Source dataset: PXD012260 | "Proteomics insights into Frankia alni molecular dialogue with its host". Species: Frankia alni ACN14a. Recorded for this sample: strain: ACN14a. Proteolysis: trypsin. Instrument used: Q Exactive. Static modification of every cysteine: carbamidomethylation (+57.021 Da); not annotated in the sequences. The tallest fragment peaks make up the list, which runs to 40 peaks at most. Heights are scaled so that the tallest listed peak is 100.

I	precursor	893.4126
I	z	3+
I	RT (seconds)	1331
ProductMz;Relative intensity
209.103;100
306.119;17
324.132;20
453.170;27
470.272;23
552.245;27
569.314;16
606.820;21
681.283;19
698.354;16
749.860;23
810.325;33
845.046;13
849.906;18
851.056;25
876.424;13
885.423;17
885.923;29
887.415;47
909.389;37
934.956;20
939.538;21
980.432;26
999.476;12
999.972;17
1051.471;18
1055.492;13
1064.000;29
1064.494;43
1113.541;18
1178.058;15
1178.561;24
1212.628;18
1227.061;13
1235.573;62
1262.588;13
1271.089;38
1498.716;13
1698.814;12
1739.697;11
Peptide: HADEVEEVAAEGNDASDLKERHEK
Certainty: almost certain
Competing matches: none
PTMs: none; Formula: C109H172N34O45; Mass error: -2.1 ppm; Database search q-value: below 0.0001; Source protein: Prokaryotic ubiquitin-like protein Pup (pup, Q0RLT9); Residues: 16-39; Organism: Frankia alni; Residues the ladder does not order: G12-D14, A15-D17, L18-K19, R21-K24
Assignments:
  209.103 b2
  306.119 b3-H2O
  324.132 b3
  453.170 b4
  470.272 y7^2
  552.245 b5
  569.314 y4
  606.820 y10^2
  681.283 b6
  698.354 y5
  749.860 y13^2
  810.325 b7
  849.906 y15^2
  876.424 y16-H2O^2
  885.423 y16^2
  885.923 y16^2 13C
  887.415 precursor-H2O^3
  909.389 b8
  934.956 y17^2
  939.538 y7
  980.432 b9
  999.476 y18^2
  999.972 y18^2 13C
  1051.471 b10
  1055.492 y19-NH3^2
  1064.000 y19^2
  1064.494 y19^2 13C
  1113.541 y20^2
  1178.058 y21^2
  1178.561 y21^2 13C
  1212.628 y10
  1227.061 y22-NH3^2
  1235.573 y22^2
  1262.588 y23-NH3^2
  1271.089 y23^2
  1498.716 y13
  1698.814 y15
  1739.697 b17